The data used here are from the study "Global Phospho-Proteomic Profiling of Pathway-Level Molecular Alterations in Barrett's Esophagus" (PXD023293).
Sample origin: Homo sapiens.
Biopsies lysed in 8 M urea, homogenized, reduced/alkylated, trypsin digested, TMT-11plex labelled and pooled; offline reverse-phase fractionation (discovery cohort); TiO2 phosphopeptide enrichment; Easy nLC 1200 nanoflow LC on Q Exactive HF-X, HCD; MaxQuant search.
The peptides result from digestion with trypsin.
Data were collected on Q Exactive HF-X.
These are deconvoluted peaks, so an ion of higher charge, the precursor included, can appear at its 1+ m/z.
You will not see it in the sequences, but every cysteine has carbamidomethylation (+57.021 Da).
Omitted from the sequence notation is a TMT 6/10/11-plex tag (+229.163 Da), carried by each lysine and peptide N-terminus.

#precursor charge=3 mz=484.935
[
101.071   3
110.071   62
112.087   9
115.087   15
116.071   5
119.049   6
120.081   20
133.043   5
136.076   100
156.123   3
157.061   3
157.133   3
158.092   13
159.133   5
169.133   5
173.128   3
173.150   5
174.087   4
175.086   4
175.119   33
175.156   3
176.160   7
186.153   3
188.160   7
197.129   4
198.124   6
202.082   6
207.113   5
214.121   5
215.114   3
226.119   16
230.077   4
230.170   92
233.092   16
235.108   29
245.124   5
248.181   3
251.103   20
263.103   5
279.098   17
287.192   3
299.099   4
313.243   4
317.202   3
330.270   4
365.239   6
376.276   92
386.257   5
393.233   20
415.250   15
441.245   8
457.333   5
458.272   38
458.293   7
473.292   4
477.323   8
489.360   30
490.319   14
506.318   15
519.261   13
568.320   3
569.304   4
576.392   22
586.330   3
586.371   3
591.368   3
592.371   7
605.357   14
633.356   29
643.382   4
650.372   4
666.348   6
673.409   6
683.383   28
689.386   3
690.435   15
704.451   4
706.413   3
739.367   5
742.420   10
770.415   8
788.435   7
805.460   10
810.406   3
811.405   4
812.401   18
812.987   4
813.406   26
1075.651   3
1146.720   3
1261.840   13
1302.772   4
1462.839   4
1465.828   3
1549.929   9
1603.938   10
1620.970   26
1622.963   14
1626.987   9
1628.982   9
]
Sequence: GQAFHPQPVSR
P(correct): 99%
Close rivals: n/a
Chemical formula: C62[13C]4H102N19[15N]O17; Calculated mass: 1451.7836 Da; Bond coverage: 7 of 10; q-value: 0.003; Protein match: Leucine-rich repeats and immunoglobulin-like domains protein 1 (LRIG1, Q96JA1); Species: Homo sapiens; Neutral mass: 1451.783 Da; Order taken from the database: A3-F4, P8-S10
Identified fragments: 230.170 -> tag ion | 110.071 -> imm(H) | 458.272 -> y4 | 175.119 -> y1 | 633.356 -> b4 | 683.383 -> y6 | 120.081 -> imm(F) | 415.250 -> b2 | 605.357 -> a4 | 158.092 -> y1-NH3 | 742.420 -> a5 | 112.087 -> imm(R-NH3) | 770.415 -> b5 | 441.245 -> y4-NH3 | 458.293 -> a3 | 245.124 -> y2-NH3 | 569.304 -> y5-NH3 | 586.330 -> y5 | 568.320 -> y5-H2O | 101.071 -> imm(Q) | 287.192 -> b1